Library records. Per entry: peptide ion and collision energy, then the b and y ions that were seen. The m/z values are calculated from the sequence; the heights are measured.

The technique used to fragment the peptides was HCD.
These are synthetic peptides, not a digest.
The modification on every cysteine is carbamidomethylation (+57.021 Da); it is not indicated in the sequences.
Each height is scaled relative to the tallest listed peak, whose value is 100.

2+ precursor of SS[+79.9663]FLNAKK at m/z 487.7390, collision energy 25
147.113 <70%> y1
255.038 <20%> b2
275.208 <16%> y2
346.245 <14%> y3
360.724 <29%> y6^2+
402.106 <7%> b3
444.223 <9%> y7^2+
460.288 <59%> y4
573.372 <100%> y5
720.440 <61%> y6

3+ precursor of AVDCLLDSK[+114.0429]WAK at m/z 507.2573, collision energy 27
147.113 <36%> y1
171.113 <58%> b2
218.150 <15%> y2
286.140 <7%> b3
367.203 <9%> y5^2+
404.229 <22%> y3
424.717 <7%> y6^2+
446.170 <7%> b4
481.259 <5%> y7^2+
537.801 <3%> y8^2+
559.254 <13%> b5
617.816 <23%> y9^2+
646.367 <13%> y4
672.339 <4%> b6
675.330 <100%> y10^2+
724.864 <19%> y11^2+
733.399 <36%> y5
848.426 <86%> y6
961.510 <61%> y7
1074.594 <37%> y8

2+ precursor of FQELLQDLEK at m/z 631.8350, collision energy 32
147.113 <18%> y1
276.134 <76%> b2
389.239 <20%> y3
405.177 <30%> b3
504.266 <28%> y4
518.261 <7%> b4
632.325 <42%> y5
745.409 <56%> y6
858.493 <46%> y7
987.536 <100%> y8
1115.594 <5%> y9

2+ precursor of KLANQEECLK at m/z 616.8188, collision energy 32
147.113 <52%> y1
242.186 <9%> b2
260.197 <29%> y2
313.223 <4%> b3
407.209 <4%> b7^2+
420.228 <79%> y3
427.266 <75%> b4
549.270 <69%> y4
555.325 <14%> b5
678.313 <100%> y5
684.367 <19%> b6
806.371 <99%> y6
813.410 <17%> b7
973.441 <27%> b8
1086.525 <11%> b9
1104.535 <3%> y9

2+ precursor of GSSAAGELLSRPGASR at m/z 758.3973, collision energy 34
145.061 <3%> b2
175.119 <75%> y1
232.093 <9%> b3
262.151 <9%> y2
303.130 <18%> b4
374.167 <12%> b5
478.785 <59%> y9^2+
487.262 <100%> y5
560.231 <6%> b7
571.817 <13%> y11^2+
607.336 <14%> y12^2+
642.855 <18%> y13^2+
643.363 <11%> y6
673.315 <13%> b8
686.371 <21%> y14^2+
729.887 <8%> y15^2+
730.395 <13%> y7
843.480 <9%> y8
956.564 <6%> y9
1029.532 <37%> b11
1126.585 <23%> b12
1142.628 <12%> y11
1213.665 <9%> y12
1341.676 <16%> b15

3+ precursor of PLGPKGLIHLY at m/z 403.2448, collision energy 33
182.081 <100%> y1
211.144 <72%> b2
268.166 <91%> b3
295.165 <71%> y2
329.700 <11%> y5^2+
365.218 <16%> b4
422.258 <11%> y7^2+
432.224 <92%> y3
457.285 <21%> b9^2+
493.313 <17%> b5
499.295 <45%> y9^2+
545.308 <45%> y4
550.335 <15%> b6
555.837 <26%> y10^2+
658.392 <28%> y5
663.419 <49%> b7
715.414 <59%> y6
776.503 <90%> b8
843.509 <22%> y7

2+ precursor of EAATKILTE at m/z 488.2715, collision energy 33
148.060 <100%> y1
201.087 <18%> b2
249.108 <96%> y2
272.124 <3%> b3
362.192 <5%> y3
373.172 <4%> b4
603.371 <24%> y5
614.351 <9%> b6
704.419 <28%> y6
727.435 <4%> b7
775.456 <21%> y7
846.493 <4%> y8

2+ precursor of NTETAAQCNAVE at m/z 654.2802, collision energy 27
148.060 <83%> y1
216.098 <55%> b2
247.129 <81%> y2
446.188 <26%> b4
517.225 <20%> b5
588.262 <35%> b6
592.240 <13%> y5
716.321 <22%> b7
720.298 <9%> y6
876.352 <9%> b8
990.395 <15%> b9
1061.432 <100%> b10

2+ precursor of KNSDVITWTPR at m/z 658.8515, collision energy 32
175.119 <8%> y1
243.145 <13%> b2
272.172 <17%> y2
330.177 <5%> b3
373.219 <15%> y3
445.204 <15%> b4
544.273 <9%> b5
559.299 <19%> y4
657.357 <7%> b6
660.346 <58%> y5
758.404 <4%> b7
773.430 <68%> y6
872.499 <51%> y7
944.484 <3%> b8
987.526 <26%> y8
1045.531 <2%> b9
1074.558 <83%> y9
1188.601 <100%> y10

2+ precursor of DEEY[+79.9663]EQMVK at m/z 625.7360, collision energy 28
147.113 <70%> y1
245.077 <77%> b2
246.181 <29%> y2
374.119 <19%> b3
377.222 <28%> y3
503.701 <15%> y7^2+
505.280 <21%> y4
568.222 <4%> y8^2+
617.149 <4%> b4
634.323 <40%> y5
874.250 <4%> b6
877.353 <93%> y6
1006.395 <100%> y7

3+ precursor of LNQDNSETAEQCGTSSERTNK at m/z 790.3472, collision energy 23
228.134 <35%> b2
356.193 <12%> b3
411.209 <3%> y7^2+
471.220 <9%> b4
490.244 <3%> y9^2+
570.259 <6%> y10^2+
634.288 <9%> y11^2+
698.810 <12%> y12^2+
734.328 <21%> y13^2+
784.852 <44%> y14^2+
849.373 <32%> y15^2+
892.889 <38%> y16^2+
949.911 <53%> y17^2+
979.480 <3%> y9
1007.424 <94%> y18^2+
1071.454 <100%> y19^2+
1128.475 <24%> y20^2+